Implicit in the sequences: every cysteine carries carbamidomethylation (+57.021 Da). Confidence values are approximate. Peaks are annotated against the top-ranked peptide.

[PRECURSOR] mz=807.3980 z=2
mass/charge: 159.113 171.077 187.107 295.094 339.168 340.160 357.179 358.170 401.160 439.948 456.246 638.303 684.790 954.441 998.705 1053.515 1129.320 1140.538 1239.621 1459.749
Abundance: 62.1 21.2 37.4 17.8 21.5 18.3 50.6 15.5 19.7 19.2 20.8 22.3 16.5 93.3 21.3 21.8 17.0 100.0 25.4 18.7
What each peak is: 638.303 is y6, 954.441 is y9, 1053.515 is y10, 1140.538 is y11, 1239.621 is y12, 187.107 is b2, 357.179 is b4-H2O, 456.246 is b5-H2O, 159.113 is a2
Proposed sequence: SVSTVSVSQTSTSSEK, good
Chemical formula: C64H112N18O30; Bond coverage: 6 of 15; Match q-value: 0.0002; Observed mass: 1612.781 Da; Residues the ladder does not order: S1-V2, S3-T4, S8-T10, S11-K16

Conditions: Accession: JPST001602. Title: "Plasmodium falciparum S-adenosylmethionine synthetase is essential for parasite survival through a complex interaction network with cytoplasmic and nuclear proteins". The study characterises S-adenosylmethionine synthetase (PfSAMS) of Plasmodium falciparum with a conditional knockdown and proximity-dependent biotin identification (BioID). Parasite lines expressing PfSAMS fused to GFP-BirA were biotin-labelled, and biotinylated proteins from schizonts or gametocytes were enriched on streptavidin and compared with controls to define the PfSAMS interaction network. Experimental condition: organism: Plasmodium falciparum; strain: NF54; extract: streptavidin pull-down of biotinylated proteins; method: nanoLC-MS/MS Orbitrap Exploris 480 DDA positive mode. Protease for the digest: trypsin. Fragmentation type: HCD.